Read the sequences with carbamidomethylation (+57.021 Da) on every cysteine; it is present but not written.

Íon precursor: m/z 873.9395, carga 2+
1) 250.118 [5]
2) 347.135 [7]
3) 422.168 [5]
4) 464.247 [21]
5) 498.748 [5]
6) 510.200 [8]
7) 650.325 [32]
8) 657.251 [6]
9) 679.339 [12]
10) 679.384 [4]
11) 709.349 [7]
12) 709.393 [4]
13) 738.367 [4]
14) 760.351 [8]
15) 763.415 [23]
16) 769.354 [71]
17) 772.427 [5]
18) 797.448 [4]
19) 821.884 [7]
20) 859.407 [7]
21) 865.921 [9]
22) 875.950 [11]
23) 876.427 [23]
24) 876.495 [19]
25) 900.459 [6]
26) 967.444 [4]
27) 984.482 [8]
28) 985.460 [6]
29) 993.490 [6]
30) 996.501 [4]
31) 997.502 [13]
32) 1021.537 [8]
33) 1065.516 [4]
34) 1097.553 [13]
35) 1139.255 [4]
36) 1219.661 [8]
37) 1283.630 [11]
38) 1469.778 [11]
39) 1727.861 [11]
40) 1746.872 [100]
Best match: NYSYEK(hib)LLWTTSR
Confidence: strong, 85%
Other contenders: another sequence or form [very weak, 15%]
Elemental formula: C80H119N19O25 | Calculated monoisotopic mass: 1745.8624 Da | Precursor error: +1.1 ppm | Explained intensity: 53% | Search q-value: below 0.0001 | Species: Mus musculus | Observed mass: 1745.864 Da | Stretches of unproven order: N1-Y2, S3-Y4, T10-R13
Annotation: {"1746.872": "precursor+", "650.325": "y5+", "763.415": "y6+", "464.247": "y4+", "876.495": "y7+", "1097.553": "b8+", "1469.778": "y11+", "1283.630": "b9+", "510.200": "b4-H2O+", "1219.661": "y9+", "984.482": "b7+", "347.135": "b3-H2O+", "657.251": "b5+", "250.118": "a2+", "967.444": "b7-NH3+"}

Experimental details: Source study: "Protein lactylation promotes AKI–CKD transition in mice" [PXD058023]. The origin of the sample is Mus musculus. Sample conditions: material: kidney. The digest was prepared with trypsin. Mass spectrometer: timsTOF Pro. Where isotope peaks gave a fragment's charge, it was converted to its singly charged m/z.